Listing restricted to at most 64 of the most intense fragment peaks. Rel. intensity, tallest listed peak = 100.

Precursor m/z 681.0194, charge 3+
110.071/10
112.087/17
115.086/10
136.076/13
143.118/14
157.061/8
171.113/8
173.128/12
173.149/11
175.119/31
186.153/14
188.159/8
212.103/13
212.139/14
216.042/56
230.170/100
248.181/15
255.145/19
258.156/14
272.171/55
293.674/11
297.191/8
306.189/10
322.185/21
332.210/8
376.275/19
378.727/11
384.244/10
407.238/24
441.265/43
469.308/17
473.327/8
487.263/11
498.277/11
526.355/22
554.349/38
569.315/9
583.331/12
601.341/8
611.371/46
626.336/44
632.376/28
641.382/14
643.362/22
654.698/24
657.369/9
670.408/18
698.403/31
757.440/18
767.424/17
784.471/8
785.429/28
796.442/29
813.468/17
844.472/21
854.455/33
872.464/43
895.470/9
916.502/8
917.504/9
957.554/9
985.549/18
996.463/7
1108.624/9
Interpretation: [+229.1629]-PGGLGSSSLY[+79.9663]GLGASRPR, probability 75%; [+229.1629]-PGGLGSSS[+79.9663]LYGLGASRPR, probability 20%
Protein match: Keratin, type II cytoskeletal 7 (KRT7, P08729)
Protein's organism: Homo sapiens
Fragment ions (top candidate): 112.087 immonium R-NH3; 136.076 immonium Y; 143.118 int. GL-CO; 171.113 int. GL; 175.119 y1; 216.042 immonium Y(ph); 230.170 whole tag; 255.145 y2-NH3; 258.156 y4^2; 272.171 y2; 293.674 y5^2; 322.185 y6^2; 378.727 y7^2; 384.244 b2; 407.238 y8^2; 441.265 b3; 498.277 y4-NH3; 526.355 a4; 554.349 b4; 569.315 y5-NH3; 611.371 b5; 626.336 y6-NH3; 643.362 y6; 670.408 a6; 698.403 b6; 757.440 a7; 767.424 b7-H2O; 785.429 b7; 796.442 y8-NH3; 813.468 y8; 844.472 a8; 854.455 b8-H2O; 872.464 b8; 957.554 a9; 985.549 b9

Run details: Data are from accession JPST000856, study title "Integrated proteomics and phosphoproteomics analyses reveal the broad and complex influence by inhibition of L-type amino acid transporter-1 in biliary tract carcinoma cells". The sample under study is from Homo sapiens. Protease for the digest: trypsin. The instrument in this experiment was Q Exactive.